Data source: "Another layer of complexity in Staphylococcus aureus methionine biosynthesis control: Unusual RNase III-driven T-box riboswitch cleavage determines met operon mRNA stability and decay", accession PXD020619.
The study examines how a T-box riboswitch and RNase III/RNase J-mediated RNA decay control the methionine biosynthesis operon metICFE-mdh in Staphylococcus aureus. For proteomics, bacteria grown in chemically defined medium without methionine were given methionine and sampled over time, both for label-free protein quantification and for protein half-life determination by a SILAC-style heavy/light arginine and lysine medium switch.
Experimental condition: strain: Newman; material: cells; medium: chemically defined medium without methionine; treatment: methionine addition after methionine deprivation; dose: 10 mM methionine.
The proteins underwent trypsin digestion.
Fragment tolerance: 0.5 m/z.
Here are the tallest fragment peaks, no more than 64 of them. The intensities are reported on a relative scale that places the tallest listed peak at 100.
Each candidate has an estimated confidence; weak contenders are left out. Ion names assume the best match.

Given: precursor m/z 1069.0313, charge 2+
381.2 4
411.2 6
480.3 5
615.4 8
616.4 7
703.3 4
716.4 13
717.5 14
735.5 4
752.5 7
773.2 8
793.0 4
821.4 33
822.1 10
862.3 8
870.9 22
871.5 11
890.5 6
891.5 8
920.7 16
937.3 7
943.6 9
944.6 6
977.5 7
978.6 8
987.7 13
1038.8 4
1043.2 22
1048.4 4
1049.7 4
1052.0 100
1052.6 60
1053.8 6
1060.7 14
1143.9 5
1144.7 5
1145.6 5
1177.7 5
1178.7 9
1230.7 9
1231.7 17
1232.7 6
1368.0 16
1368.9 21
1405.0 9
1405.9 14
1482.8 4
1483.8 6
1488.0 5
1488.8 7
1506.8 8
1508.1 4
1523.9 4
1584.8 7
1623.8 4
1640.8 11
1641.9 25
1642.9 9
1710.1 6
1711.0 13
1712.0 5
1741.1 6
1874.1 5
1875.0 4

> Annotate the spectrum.
411.2: y3, 615.4: y5, 716.4: y6, 943.6: y8, 1230.7: y11, 1368.0: y12, 1482.8: y13, 1640.8: y15, 870.9: y16++, 1623.8: y15-NH3, 381.2: b4-NH3, 480.3: b5-NH3, 752.5: b8-H2O, 890.5: b9-NH3, 1177.7: b12-NH3, 944.6: y8 iso1

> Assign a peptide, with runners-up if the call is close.
QGIVVGTDHSAENITGFYTK, confident, 99%